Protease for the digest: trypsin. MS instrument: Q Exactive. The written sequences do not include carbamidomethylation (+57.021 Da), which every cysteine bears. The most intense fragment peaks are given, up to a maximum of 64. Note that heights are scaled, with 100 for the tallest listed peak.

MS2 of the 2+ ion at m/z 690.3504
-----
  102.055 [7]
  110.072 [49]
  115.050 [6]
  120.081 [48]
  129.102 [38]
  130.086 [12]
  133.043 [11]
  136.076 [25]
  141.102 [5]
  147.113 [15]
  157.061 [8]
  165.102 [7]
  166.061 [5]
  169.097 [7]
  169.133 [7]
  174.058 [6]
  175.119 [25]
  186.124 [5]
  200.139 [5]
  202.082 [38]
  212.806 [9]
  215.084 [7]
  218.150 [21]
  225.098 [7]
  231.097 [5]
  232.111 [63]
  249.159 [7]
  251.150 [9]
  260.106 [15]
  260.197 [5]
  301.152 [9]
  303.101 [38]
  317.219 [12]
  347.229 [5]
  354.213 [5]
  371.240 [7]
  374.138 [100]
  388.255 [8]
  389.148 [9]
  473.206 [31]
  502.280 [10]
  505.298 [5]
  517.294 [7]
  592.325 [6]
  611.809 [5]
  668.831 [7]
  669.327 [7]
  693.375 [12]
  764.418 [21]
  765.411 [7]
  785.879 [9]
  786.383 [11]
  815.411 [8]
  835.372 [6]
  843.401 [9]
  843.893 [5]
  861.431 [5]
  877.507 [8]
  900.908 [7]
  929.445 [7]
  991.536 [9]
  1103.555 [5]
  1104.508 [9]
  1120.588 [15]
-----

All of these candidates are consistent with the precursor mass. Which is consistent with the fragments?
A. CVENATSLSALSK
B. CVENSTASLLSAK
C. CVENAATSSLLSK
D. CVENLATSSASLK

CVENLATSSASLK, option D. Matched fragment ions of the b and y series: 8 for A, 7 for B, 7 for C and 12 for D.

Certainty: good
Identified fragments: imm(E) (102.055), y1-H2O (129.102), y1-NH3 (130.086), a1 (133.043), y1 (147.113), a2 (232.111), b2 (260.106), y2 (260.197), y3 (347.229), b3 (389.148), y5 (505.298), y6 (592.325), y7 (693.375), y8 (764.418), y9 (877.507), y10 (991.536), y11-NH3 (1103.555), y11 (1120.588)